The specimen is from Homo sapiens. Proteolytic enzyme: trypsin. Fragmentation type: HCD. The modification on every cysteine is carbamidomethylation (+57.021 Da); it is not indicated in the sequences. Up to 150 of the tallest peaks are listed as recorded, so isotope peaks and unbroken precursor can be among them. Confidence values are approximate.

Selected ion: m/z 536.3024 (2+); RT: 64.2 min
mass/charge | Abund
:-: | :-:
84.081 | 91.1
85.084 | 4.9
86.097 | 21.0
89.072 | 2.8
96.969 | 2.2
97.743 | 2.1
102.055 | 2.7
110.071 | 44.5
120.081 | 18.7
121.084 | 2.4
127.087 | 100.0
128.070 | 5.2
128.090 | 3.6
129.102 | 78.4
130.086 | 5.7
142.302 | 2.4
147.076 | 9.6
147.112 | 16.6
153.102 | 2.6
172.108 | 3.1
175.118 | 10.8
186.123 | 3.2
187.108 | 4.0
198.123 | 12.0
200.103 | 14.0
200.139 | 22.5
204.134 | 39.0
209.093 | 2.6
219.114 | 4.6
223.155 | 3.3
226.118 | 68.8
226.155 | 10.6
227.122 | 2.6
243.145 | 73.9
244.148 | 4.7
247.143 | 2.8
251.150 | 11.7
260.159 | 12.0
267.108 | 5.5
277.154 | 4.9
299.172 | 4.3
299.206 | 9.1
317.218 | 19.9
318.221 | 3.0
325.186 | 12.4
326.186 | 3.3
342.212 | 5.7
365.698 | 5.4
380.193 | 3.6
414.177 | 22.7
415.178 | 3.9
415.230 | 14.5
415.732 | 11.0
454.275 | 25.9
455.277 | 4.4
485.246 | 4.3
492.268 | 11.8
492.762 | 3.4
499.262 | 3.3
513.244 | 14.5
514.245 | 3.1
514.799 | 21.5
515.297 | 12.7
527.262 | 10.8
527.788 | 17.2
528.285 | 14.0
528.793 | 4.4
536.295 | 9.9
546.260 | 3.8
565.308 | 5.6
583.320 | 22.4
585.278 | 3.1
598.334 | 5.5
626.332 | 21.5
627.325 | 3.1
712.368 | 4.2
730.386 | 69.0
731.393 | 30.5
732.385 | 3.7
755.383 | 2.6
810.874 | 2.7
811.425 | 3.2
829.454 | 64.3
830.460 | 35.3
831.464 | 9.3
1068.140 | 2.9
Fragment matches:
147.112	y(1) +K
204.134	y(2) +G
317.218	y(3) +I
454.275	y(4) +H
583.320	y(5) +E
730.386	y(6) +F
365.698	y(6)(2+)
829.454	y(7) +V
415.230	y(7)(2+)
243.145	b(2) +[+43.0058]-AK
342.212	b(3) +V
755.383	b(6) +FEH
129.102	y(1)-H2O
130.086	y(1)-NH3
186.123	y(2)-H2O
187.108	y(2)-NH3
299.206	y(3)-H2O
565.308	y(5)-H2O
712.368	y(6)-H2O
226.118	b(2)-NH3
325.186	b(3)-NH3
527.788	parent-NH3(2+)
223.155	int(HI-CO)
247.143	int(VF)
251.150	int(HI)
267.108	int(EH)
380.193	int(EHI)
414.177	int(FEH)
513.244	int(VFEH)
527.262	int(FEHI)
84.081	K-NH3 immonium
86.097	L/I immonium
102.055	E immonium
110.071	H immonium
120.081	F immonium
85.084	K-NH3 immonium iso1
121.084	F immonium iso1
227.122	b(2)-NH3 iso1
244.148	b(2) iso1
318.221	y(3) iso1
326.186	b(3)-NH3 iso1
415.178	int(FEH) iso1
415.732	y(7)(2+) iso1
455.277	y(4) iso1
514.245	int(VFEH) iso1
528.285	parent-NH3(2+) iso1
731.393	y(6) iso1
830.460	y(7) iso1
831.464	y(7) iso2
Assignment: [+43.0058]-AKVFEHIGK
Probability: 0.98
Molecular formula: C49H78N14O13
Theoretical neutral mass: 1070.5873 Da
Mass error: +2.8 ppm
Bond coverage: 7 of 8
From protein: Catalase (CAT, P04040)
Position in protein: 97-105
Protein's organism: Homo sapiens
Precursor neutral mass: 1070.590 Da
Residues the ladder does not order: A1-K2